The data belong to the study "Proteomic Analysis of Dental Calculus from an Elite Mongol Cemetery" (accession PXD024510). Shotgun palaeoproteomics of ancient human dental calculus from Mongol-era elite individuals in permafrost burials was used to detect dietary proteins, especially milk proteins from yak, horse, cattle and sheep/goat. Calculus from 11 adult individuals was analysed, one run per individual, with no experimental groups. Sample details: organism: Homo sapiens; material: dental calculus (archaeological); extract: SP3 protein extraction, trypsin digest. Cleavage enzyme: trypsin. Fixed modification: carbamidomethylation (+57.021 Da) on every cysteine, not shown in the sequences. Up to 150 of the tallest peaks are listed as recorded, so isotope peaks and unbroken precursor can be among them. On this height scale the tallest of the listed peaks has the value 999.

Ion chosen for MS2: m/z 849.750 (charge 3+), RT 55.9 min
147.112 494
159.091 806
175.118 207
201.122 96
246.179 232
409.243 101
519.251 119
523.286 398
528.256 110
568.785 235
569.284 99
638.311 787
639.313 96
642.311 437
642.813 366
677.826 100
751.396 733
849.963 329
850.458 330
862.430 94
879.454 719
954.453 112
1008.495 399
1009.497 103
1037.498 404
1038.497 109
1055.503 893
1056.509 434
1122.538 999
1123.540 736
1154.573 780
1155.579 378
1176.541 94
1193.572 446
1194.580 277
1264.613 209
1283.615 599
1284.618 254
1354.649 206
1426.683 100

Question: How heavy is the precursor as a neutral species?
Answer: 2546.228 Da, where the mass equals 3 times (m/z − 1.00728).

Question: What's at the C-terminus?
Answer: Lysine, K.

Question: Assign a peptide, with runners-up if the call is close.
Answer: GMWGPRPTATVEAANEQLDNYVK - 99%

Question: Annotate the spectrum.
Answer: 147.112 is y1 | 159.091 is immonium W | 201.122 is int(TV) | 246.179 is y2 | 409.243 is y3 | 519.251 is b10-H2O 2+ | 523.286 is y4 | 528.256 is b10 2+ | 568.785 is b11-H2O 2+ | 569.284 is b11-H2O 2+ isotope | 638.311 is y5 | 639.313 is y5 isotope | 642.311 is b12 2+ | 642.813 is b12 2+ isotope | 677.826 is b13 2+ | 751.396 is y6 | 862.430 is y7-NH3 | 879.454 is y7 | 954.453 is b9 | 1008.495 is y8 | 1009.497 is y8 isotope | 1037.498 is b10-H2O | 1038.497 is b10-H2O isotope | 1055.503 is b10 | 1056.509 is b10 isotope | 1122.538 is y9 | 1123.540 is y9 isotope | 1154.573 is b11 | 1155.579 is b11 isotope | 1176.541 is y10-NH3 | 1193.572 is y10 | 1194.580 is y10 isotope | 1264.613 is y11 | 1283.615 is b12 | 1284.618 is b12 isotope | 1354.649 is b13

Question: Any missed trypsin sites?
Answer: No, none.